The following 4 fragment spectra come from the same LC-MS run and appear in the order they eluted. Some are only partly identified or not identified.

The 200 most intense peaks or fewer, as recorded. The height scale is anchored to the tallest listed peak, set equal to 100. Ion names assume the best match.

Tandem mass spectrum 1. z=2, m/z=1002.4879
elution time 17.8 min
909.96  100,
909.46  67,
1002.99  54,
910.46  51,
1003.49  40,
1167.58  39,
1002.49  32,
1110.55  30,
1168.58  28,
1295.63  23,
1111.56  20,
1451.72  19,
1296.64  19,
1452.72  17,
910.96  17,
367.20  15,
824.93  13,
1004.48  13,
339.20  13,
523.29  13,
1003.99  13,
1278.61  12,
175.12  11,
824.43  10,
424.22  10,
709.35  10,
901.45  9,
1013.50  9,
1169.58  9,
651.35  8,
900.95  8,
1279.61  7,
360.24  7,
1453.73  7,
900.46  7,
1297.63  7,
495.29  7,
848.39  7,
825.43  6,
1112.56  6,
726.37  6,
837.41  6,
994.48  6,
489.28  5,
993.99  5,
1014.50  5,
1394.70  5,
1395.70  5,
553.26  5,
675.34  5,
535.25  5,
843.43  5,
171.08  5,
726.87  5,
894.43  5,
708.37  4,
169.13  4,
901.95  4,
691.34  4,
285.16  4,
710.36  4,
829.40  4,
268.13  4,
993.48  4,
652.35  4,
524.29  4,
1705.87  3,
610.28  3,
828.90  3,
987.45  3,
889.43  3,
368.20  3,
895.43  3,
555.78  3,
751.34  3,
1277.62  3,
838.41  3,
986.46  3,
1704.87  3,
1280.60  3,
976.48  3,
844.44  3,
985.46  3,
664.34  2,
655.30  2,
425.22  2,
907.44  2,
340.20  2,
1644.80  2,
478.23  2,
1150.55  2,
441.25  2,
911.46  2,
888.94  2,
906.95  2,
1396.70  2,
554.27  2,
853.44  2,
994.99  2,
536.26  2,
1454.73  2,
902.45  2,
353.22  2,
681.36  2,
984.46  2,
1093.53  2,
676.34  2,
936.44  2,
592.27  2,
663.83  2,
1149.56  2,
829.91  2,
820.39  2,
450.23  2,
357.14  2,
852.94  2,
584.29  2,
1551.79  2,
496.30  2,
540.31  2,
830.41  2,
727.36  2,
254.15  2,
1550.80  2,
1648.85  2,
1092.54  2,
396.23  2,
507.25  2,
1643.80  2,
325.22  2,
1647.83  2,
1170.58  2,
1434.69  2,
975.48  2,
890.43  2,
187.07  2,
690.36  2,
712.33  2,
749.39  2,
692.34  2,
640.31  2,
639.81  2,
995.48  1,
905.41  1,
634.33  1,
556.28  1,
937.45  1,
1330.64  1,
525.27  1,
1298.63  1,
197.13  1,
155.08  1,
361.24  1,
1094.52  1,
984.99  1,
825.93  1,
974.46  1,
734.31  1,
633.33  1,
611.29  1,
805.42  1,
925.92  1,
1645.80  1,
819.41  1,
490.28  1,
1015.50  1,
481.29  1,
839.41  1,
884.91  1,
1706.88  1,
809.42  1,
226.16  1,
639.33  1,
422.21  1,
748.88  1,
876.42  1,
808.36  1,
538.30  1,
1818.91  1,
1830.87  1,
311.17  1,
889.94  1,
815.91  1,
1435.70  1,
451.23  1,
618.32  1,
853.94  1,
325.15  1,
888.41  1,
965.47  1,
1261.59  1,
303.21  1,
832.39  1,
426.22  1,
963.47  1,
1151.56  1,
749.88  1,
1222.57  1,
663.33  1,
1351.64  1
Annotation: 175.12 [y1]; 303.21 [y2]; 360.24 [y3]; 489.28 [y4]; 618.32 [y5]; 675.34 [y6]; 843.43 [y8]; 900.46 [y9]; 1013.50 [y10]; 507.25 [y10++]; 1110.55 [y11]; 555.78 [y11++]; 1167.58 [y12]; 584.29 [y12++]; 1295.63 [y13]; 1394.70 [y14]; 1451.72 [y15]; 726.37 [y15++]; 1550.80 [y16]; 824.43 [y17++]; 1704.87 [y18]; 852.94 [y18++]; 909.46 [y19++]; 187.07 [b2]; 357.14 [b4]; 553.26 [b6]; 610.28 [b7]; 709.35 [b8]; 837.41 [b9]; 894.43 [b10]; 1092.54 [y11-H2O]; 1093.53 [y11-NH3]; 1149.56 [y12-H2O]; 1150.55 [y12-NH3]; 1277.62 [y13-H2O]; 1278.61 [y13-NH3]; 639.81 [y13-NH3++]; 1434.69 [y15-NH3]; 815.91 [y17-NH3++]; 965.47 [y20-NH3++]; 535.25 [b6-H2O]; 592.27 [b7-H2O]; 691.34 [b8-H2O]; 819.41 [b9-H2O]; 820.39 [b9-NH3]; 876.42 [b10-H2O]; 974.46 [b11-NH3]; 681.36 [a8]; 809.42 [a9]; 993.48 [parent-H2O++]; 993.99 [parent-NH3++]; 1002.49 [parent++]; 155.08 [int(GP)]; 169.13 [int(PV-CO)]; 171.08 [int(P[Oxidation]G)]; 197.13 [int(PV)]; 254.15 [int(GPV)]; 268.13 [int(P[Oxidation]GP)]; 285.16 [int(GVQ)]; 311.17 [int(GPVG)]; 325.15 [int(GPP[Oxidation]G)]; 353.22 [int(PVGV)]; 367.20 [int(P[Oxidation]GPV)]; 424.22 [int(P[Oxidation]GPVG)]; 523.29 [int(P[Oxidation]GPVGV)]; 538.30 [int(PVGVQG)]; 361.24 [y3 iso1]; 368.20 [int(P[Oxidation]GPV) iso1]; 425.22 [int(P[Oxidation]GPVG) iso1]; 490.28 [y4 iso1]; 524.29 [int(P[Oxidation]GPVGV) iso1]; 536.26 [b6-H2O iso1]; 554.27 [b6 iso1]; 556.28 [y11++ iso1]; 640.31 [y13-NH3++ iso1]; 676.34 [y6 iso1]; 692.34 [b8-H2O iso1]; 710.36 [b8 iso1]; 726.87 [y15++ iso1]; 727.36 [y15++ iso2]; 824.93 [y17++ iso1]; 825.43 [y17++ iso2]; 825.93 [y17++ iso3]; 838.41 [b9 iso1]; 839.41 [b9 iso2]; 844.44 [y8 iso1]; 853.44 [y18++ iso1]; 853.94 [y18++ iso2]; 895.43 [b10 iso1]; 909.96 [y19++ iso1]; 910.46 [y19++ iso2]; 910.96 [y19++ iso3]; 994.48 [parent-NH3++ iso1]; 994.99 [parent-NH3++ iso2]; 995.48 [parent-NH3++ iso3]; 1002.99 [parent++ iso1]; 1003.49 [parent++ iso2]; 1003.99 [parent++ iso3]; 1014.50 [y10 iso1]; 1015.50 [y10 iso2]; 1111.56 [y11 iso1]; 1112.56 [y11 iso2]; 1151.56 [y12-NH3 iso1]; 1168.58 [y12 iso1]; 1169.58 [y12 iso2]; 1170.58 [y12 iso3]; 1279.61 [y13-NH3 iso1]; 1280.60 [y13-NH3 iso2]; 1296.64 [y13 iso1]; 1297.63 [y13 iso2]; 1298.63 [y13 iso3]; 1395.70 [y14 iso1]; 1396.70 [y14 iso2]; 1435.70 [y15-NH3 iso1]; 1452.72 [y15 iso1]; 1453.73 [y15 iso2]; 1454.73 [y15 iso3]; 1551.79 [y16 iso1]; 1705.87 [y18 iso1]; 1706.88 [y18 iso2]
Candidate: GEP[Oxidation]GPVGVQGPP[Oxidation]GPAGEEGKR
Estimated confidence: 0.40
Not ruled out: none

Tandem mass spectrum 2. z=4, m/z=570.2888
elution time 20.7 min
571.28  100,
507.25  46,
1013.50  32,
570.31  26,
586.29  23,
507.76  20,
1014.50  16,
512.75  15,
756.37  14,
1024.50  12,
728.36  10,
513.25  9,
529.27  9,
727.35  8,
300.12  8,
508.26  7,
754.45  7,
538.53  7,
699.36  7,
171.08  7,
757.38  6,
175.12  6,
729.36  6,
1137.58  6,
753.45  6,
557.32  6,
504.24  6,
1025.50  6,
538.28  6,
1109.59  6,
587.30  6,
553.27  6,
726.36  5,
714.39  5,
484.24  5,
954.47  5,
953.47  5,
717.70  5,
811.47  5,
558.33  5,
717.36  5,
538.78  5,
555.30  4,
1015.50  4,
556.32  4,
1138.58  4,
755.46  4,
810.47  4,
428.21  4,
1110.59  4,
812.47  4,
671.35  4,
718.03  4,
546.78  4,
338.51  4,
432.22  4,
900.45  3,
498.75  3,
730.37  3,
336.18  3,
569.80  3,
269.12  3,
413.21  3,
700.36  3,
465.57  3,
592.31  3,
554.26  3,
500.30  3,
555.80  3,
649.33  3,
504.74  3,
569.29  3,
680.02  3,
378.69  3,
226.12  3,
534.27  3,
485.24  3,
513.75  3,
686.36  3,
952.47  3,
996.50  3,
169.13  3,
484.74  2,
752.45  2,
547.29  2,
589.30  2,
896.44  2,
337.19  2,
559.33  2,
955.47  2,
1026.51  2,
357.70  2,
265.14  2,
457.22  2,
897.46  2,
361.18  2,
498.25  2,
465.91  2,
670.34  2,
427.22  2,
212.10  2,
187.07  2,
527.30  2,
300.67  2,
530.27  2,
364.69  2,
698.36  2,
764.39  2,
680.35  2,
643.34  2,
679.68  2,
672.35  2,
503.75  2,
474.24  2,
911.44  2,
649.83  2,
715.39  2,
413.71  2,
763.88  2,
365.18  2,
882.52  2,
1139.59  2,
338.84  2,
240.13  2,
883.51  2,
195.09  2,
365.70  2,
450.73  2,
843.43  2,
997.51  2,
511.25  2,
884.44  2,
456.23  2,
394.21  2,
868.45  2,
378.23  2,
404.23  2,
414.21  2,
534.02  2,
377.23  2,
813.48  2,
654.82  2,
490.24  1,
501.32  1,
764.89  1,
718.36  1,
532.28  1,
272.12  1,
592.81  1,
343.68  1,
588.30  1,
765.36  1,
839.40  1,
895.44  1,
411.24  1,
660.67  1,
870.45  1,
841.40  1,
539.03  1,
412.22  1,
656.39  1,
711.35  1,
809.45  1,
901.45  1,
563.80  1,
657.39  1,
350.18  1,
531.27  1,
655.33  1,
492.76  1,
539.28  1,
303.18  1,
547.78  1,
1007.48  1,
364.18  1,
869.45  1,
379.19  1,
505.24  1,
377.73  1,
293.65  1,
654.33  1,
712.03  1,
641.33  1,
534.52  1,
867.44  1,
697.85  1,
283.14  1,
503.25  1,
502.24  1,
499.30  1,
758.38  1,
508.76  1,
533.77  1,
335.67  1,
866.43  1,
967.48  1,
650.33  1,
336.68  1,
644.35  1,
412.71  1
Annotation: 175.12 [y1]; 361.18 [y3]; 432.22 [y4]; 529.27 [y5]; 265.14 [y5++]; 586.29 [y6]; 293.65 [y6++]; 714.39 [y7]; 357.70 [y7++]; 843.43 [y8]; 900.45 [y9]; 450.73 [y9++]; 1013.50 [y10]; 507.25 [y10++]; 338.51 [y10+++]; 563.80 [y11++]; 592.31 [y12++]; 649.33 [y13++]; 697.85 [y14++]; 465.57 [y14+++]; 660.67 [y20+++]; 679.68 [y21+++]; 717.36 [y22+++]; 538.28 [y22++++]; 756.37 [b8]; 378.69 [b8++]; 884.44 [b10]; 413.21 [y8-H2O++]; 498.25 [y10-H2O++]; 866.43 [b10-H2O]; 171.08 [int(P[Oxidation]G)]; 187.07 [int(GE)]; 212.10 [int(PN)]; 226.12 [int(GPA)]; 269.12 [int(GPN)]; 283.14 [int(GPAG)]; 300.12 [int(P[Oxidation]GE)]; 412.22 [int(EKGP)]; 428.21 [int(P[Oxidation]GEK)]; 474.24 [int(P[Oxidation]GFR)]; 485.24 [int(P[Oxidation]GEKG)]; 531.27 [int(P[Oxidation]GFRG)]; 338.84 [y10+++ iso1]; 379.19 [b8++ iso1]; 465.91 [y14+++ iso1]; 507.76 [y10++ iso1]; 508.26 [y10++ iso2]; 508.76 [y10++ iso3]; 530.27 [y5 iso1]; 538.53 [y22++++ iso1]; 538.78 [y22++++ iso2]; 539.03 [y22++++ iso3]; 587.30 [y6 iso1]; 588.30 [y6 iso2]; 592.81 [y12++ iso1]; 649.83 [y13++ iso1]; 650.33 [y13++ iso2]; 680.02 [y21+++ iso1]; 680.35 [y21+++ iso2]; 698.36 [y14++ iso1]; 715.39 [y7 iso1]; 717.70 [y22+++ iso1]; 718.03 [y22+++ iso2]; 718.36 [y22+++ iso3]; 757.38 [b8 iso1]; 758.38 [b8 iso2]; 867.44 [b10-H2O iso1]; 901.45 [y9 iso1]; 1014.50 [y10 iso1]; 1015.50 [y10 iso2]
Candidate: GAP[Oxidation]GFRGPAGPNGIP[Oxidation]GEKGPAGER
Estimated confidence: 0.45
Not ruled out: GAPGFRGP[Oxidation]AGPNGIP[Oxidation]GEKGPAGER, probability 0.30
Too few site-determining ions to place the modification firmly.

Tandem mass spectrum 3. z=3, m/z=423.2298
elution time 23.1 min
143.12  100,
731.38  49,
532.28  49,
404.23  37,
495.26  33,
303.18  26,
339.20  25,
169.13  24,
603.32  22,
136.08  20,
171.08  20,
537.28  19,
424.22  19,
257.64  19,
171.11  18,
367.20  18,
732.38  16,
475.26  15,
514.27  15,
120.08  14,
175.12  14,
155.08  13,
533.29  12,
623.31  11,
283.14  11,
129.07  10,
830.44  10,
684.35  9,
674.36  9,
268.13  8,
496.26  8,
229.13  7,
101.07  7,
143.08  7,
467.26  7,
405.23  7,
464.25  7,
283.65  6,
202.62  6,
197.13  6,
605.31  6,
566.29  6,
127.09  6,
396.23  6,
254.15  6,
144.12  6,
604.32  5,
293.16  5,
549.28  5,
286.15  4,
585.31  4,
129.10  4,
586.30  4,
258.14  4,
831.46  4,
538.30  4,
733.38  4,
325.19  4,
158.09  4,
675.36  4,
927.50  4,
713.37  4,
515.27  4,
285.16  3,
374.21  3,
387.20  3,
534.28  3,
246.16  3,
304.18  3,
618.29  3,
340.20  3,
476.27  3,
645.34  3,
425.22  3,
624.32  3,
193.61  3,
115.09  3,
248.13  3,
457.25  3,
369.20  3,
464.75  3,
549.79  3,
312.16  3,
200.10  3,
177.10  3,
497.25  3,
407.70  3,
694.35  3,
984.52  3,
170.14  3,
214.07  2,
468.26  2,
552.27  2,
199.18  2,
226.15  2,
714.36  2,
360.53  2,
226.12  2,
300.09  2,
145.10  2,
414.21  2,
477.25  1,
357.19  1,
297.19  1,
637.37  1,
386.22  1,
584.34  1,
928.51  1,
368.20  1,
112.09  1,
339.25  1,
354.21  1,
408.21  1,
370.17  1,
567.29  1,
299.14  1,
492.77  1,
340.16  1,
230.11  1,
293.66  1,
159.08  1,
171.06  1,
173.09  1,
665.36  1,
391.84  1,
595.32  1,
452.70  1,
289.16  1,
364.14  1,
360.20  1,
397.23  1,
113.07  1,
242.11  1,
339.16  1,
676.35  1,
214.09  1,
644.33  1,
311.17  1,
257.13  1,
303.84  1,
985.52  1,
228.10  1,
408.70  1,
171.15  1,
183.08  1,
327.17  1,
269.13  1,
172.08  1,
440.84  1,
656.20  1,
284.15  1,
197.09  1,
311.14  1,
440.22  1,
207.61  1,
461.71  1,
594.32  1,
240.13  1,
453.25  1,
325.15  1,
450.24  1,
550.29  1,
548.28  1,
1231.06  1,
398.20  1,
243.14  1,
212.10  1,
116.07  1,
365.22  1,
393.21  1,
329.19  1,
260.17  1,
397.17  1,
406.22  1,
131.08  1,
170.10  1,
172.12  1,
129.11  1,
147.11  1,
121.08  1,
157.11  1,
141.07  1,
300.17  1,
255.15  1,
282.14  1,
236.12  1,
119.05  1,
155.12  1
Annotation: 175.12 [y1]; 246.16 [y2]; 303.18 [y3]; 404.23 [y4]; 202.62 [y4++]; 475.26 [y5]; 532.28 [y6]; 603.32 [y7]; 674.36 [y8]; 731.38 [y9]; 830.44 [y10]; 927.50 [y11]; 464.25 [y11++]; 984.52 [y12]; 492.77 [y12++]; 549.28 [y13++]; 171.11 [b2]; 594.32 [b7]; 665.36 [b8]; 157.11 [y1-H2O]; 158.09 [y1-NH3]; 229.13 [y2-NH3]; 286.15 [y3-NH3]; 386.22 [y4-H2O]; 387.20 [y4-NH3]; 193.61 [y4-H2O++]; 457.25 [y5-H2O]; 514.27 [y6-H2O]; 257.64 [y6-H2O++]; 585.31 [y7-H2O]; 586.30 [y7-NH3]; 293.16 [y7-H2O++]; 713.37 [y9-H2O]; 714.36 [y9-NH3]; 357.19 [y9-H2O++]; 143.12 [a2]; 637.37 [a8]; 101.07 [int(GA-CO)]; 115.09 [int(AA-CO)]; 127.09 [int(GP-CO)]; 129.07 [int(GA)]; 131.08 [int(TG-CO)]; 141.07 [int(TG-H2O)]; 143.08 [int(AA)]; 145.10 [int(AT-CO)]; 155.08 [int(GP)]; 159.08 [int(TG)]; 169.13 [int(PV-CO)]; 171.08 [int(P[Oxidation]G)]; 173.09 [int(AT)]; 197.13 [int(PV)]; 200.10 [int(GAA)]; 212.10 [int(GAT-H2O)]; 230.11 [int(GAT)]; 254.15 [int(GPV)]; 257.13 [int(GAAG)]; 268.13 [int(P[Oxidation]GP)]; 311.17 [int(GPVG)]; 325.19 [int(PVGA)]; 367.20 [int(P[Oxidation]GPV)]; 424.22 [int(P[Oxidation]GPVG)]; 453.25 [int(PVGAAG)]; 495.26 [int(P[Oxidation]GPVGA)]; 112.09 [imm R-NH3]; 129.11 [imm R]; 144.12 [a2 iso1]; 170.14 [int(PV-CO) iso1]; 172.08 [int(P[Oxidation]G) iso1]; 172.12 [b2 iso1]; 255.15 [int(GPV) iso1]; 258.14 [y6-H2O++ iso1]; 293.66 [y7-H2O++ iso1]; 304.18 [y3 iso1]; 405.23 [y4 iso1]; 425.22 [int(P[Oxidation]GPVG) iso1]; 464.75 [y11++ iso1]; 476.27 [y5 iso1]; 496.26 [int(P[Oxidation]GPVGA) iso1]; 533.29 [y6 iso1]; 604.32 [y7 iso1]; 675.36 [y8 iso1]; 732.38 [y9 iso1]; 733.38 [y9 iso2]; 928.51 [y11 iso1]; 985.52 [y12 iso1]
Candidate: GIP[Oxidation]GPVGAAGATGAR
Estimated confidence: 0.90
Not ruled out: none
Theoretical neutral mass: 1266.6680 Da
Cleavages seen: 13 of 14
Protein match: Collagen alpha-2(I) chain (COL1A2, P08123)

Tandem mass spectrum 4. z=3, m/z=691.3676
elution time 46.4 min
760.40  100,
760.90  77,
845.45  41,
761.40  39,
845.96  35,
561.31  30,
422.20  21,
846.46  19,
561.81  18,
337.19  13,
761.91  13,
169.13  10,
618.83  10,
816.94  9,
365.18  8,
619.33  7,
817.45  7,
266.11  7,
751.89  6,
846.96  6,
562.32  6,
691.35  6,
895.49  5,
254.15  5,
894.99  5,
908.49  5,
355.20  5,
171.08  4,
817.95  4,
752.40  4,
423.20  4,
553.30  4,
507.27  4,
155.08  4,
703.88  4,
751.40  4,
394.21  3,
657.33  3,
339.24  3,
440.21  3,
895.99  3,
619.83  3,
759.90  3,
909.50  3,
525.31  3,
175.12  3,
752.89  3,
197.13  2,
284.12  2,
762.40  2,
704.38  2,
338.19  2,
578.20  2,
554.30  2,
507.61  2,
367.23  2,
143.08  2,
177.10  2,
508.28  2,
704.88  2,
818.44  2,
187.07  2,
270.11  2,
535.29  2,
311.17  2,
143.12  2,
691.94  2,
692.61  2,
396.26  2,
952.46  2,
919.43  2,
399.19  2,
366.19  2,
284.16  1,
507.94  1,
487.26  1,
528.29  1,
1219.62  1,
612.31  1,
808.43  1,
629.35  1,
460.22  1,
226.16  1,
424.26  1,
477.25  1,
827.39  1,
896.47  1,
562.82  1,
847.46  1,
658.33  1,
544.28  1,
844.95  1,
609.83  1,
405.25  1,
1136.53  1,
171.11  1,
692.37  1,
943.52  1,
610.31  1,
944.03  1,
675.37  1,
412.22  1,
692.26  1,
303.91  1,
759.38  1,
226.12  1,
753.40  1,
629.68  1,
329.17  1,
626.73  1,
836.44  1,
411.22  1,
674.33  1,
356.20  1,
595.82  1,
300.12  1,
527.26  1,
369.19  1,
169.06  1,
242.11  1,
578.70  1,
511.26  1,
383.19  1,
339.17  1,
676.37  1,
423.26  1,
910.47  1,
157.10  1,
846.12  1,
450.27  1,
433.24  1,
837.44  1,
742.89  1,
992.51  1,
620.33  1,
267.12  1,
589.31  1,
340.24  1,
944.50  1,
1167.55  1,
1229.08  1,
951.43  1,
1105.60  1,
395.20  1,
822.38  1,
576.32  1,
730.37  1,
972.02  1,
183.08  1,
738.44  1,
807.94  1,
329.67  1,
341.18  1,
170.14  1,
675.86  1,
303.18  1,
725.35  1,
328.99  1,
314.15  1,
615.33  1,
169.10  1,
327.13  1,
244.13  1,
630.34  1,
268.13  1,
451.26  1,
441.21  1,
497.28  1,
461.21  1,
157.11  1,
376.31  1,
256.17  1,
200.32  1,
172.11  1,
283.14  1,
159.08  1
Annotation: 175.12 [y1]; 303.18 [y3]; 528.29 [y6]; 908.49 [y10]; 561.31 [y12++]; 618.83 [y13++]; 675.37 [y14++]; 703.88 [y15++]; 760.40 [y16++]; 816.94 [y17++]; 845.45 [y18++]; 894.99 [y19++]; 943.52 [y20++]; 629.35 [y20+++]; 972.02 [y21++]; 187.07 [b2]; 284.12 [b3]; 383.19 [b4]; 440.21 [b5]; 553.30 [b6]; 836.44 [b9]; 157.11 [y1-H2O]; 511.26 [y6-NH3]; 1219.62 [y13-NH3]; 609.83 [y13-H2O++]; 610.31 [y13-NH3++]; 751.40 [y16-H2O++]; 751.89 [y16-NH3++]; 807.94 [y17-H2O++]; 808.43 [y17-NH3++]; 169.06 [b2-H2O]; 266.11 [b3-H2O]; 365.18 [b4-H2O]; 422.20 [b5-H2O]; 535.29 [b6-H2O]; 818.44 [b9-H2O]; 159.08 [a2]; 355.20 [a4]; 143.08 [int(P[Oxidation]G-CO)]; 143.12 [int(GL-CO)]; 155.08 [int(GP)]; 157.10 [int(VG)]; 169.10 [int(PA)]; 169.13 [int(PV-CO)]; 171.08 [int(P[Oxidation]G)]; 171.11 [int(GL)]; 197.13 [int(PV)]; 226.12 [int(GPA)]; 254.15 [int(GPV)]; 268.13 [int(P[Oxidation]GP)]; 283.14 [int(GPAG)]; 284.16 [int(GLP[Oxidation])]; 311.17 [int(GPVG)]; 341.18 [int(GLP[Oxidation]G)]; 367.23 [int(PVGL)]; 399.19 [int(P[Oxidation]GID)]; 612.31 [int(P[Oxidation]GIDGR)]; 170.14 [int(PV-CO) iso1]; 267.12 [b3-H2O iso1]; 356.20 [a4 iso1]; 366.19 [b4-H2O iso1]; 423.20 [b5-H2O iso1]; 554.30 [b6 iso1]; 561.81 [y12++ iso1]; 562.32 [y12++ iso2]; 562.82 [y12++ iso3]; 619.33 [y13++ iso1]; 619.83 [y13++ iso2]; 620.33 [y13++ iso3]; 629.68 [y20+++ iso1]; 675.86 [y14++ iso1]; 676.37 [y14++ iso2]; 704.38 [y15++ iso1]; 704.88 [y15++ iso2]; 752.40 [y16-NH3++ iso1]; 752.89 [y16-NH3++ iso2]; 753.40 [y16-NH3++ iso3]; 760.90 [y16++ iso1]; 761.40 [y16++ iso2]; 761.91 [y16++ iso3]; 817.45 [y17++ iso1]; 817.95 [y17++ iso2]; 837.44 [b9 iso1]; 845.96 [y18++ iso1]; 846.46 [y18++ iso2]; 846.96 [y18++ iso3]; 895.49 [y19++ iso1]; 895.99 [y19++ iso2]; 909.50 [y10 iso1]; 944.03 [y20++ iso1]
Candidate: EGPVGLP[Oxidation]GIDGRP[Oxidation]GPIGPAGAR
Estimated confidence: 0.55
Not ruled out: EGPVGLP[Oxidation]GIDGRPGPIGP[Oxidation]AGAR, probability 0.15
Too few site-determining ions to place the modification firmly.

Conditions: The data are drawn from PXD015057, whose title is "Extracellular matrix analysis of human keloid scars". The sample analysed here came from Homo sapiens. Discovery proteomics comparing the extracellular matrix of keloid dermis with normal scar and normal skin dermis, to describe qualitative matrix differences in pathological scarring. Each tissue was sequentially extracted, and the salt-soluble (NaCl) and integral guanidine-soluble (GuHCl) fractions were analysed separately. Sample details: material: dermis (de-epithelialized skin); extract: 4 M guanidine hydrochloride (integral ECM fraction). For digestion, trypsin was used. Spectra from Q Exactive.